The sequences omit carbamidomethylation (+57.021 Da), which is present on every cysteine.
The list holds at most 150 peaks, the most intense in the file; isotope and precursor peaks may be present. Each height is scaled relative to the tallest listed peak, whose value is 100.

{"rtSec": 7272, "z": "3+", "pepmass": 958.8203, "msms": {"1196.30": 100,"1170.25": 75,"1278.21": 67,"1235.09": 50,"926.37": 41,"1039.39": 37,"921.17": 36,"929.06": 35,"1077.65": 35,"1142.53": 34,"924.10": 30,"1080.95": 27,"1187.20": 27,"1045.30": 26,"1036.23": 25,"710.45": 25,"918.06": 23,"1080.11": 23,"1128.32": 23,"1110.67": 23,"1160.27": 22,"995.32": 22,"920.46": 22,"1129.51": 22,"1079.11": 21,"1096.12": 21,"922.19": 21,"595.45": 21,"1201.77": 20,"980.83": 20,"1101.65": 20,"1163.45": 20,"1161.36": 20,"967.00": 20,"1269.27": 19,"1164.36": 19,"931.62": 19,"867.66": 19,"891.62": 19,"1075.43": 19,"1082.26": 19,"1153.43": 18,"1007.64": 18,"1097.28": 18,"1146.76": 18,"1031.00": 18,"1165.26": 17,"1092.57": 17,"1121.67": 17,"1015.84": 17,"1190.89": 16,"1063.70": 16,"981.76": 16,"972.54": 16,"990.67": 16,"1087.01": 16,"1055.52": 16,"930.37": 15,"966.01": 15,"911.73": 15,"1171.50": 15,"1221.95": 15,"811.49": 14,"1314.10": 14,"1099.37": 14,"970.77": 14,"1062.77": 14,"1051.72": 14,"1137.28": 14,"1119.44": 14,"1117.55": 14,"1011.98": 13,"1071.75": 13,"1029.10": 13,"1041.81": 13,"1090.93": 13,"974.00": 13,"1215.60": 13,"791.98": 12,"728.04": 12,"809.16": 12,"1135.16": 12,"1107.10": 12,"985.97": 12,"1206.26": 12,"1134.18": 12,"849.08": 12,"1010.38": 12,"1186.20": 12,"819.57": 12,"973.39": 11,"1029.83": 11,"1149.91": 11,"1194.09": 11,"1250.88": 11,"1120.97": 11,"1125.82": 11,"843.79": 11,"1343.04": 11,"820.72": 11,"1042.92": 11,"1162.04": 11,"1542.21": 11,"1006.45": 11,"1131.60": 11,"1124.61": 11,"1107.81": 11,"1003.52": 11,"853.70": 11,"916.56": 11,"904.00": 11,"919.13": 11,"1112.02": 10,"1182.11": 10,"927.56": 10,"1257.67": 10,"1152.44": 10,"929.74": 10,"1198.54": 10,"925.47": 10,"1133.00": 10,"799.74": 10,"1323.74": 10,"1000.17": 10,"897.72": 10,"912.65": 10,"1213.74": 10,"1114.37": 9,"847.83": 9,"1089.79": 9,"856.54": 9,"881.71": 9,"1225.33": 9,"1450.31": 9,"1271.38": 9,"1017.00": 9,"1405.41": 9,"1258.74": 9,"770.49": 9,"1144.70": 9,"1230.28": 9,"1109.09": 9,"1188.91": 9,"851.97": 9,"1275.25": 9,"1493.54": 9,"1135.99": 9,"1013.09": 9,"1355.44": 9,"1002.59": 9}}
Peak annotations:
1215.60: y12
966.01: y18 2+
1121.67: y21 2+
1170.25: y22 2+
1039.39: b20 2+
1096.12: b21 2+
1146.76: b22 2+
1196.30: b23 2+
926.37: b9-H2O
929.06: b18-H2O 2+ or y8
927.56: b9-H2O 13C
Candidate: DTVGYPVLVRPSYVLSGAAMNTVYSQS, very likely
PTMs: none
Chemical formula: C128H200N32O41S
Calculated mass: 2873.4269 Da
Matched intensity: 15%
Bonds covered: 8 of 26
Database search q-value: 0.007
Precursor neutral mass: 2873.439 Da
Stretches of unproven order: D1-Y5, V7-V9, R10-L15, S16-M20, Y24-S27

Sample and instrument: The sample material stems from Schizosaccharomyces pombe OY26. Cells lysed in RIPA with protease inhibitors, short in-gel run on 4-12% Bis-Tris gel, reduction/alkylation, in-gel digestion (AspN or GluC, 16 h), C18 StageTip desalting; nanoLC C18 110 min gradient, Orbitrap Elite, top-20 CID in ion trap. Experimental condition: strain: oy26; material: whole cell lysate; extract: in-gel digest with AspN. The protease here was Asp-N. The mass spectrometer used was LTQ Orbitrap Elite, with CID as the fragmentation method. Fragment masses are of low resolution, good to about 0.5 m/z.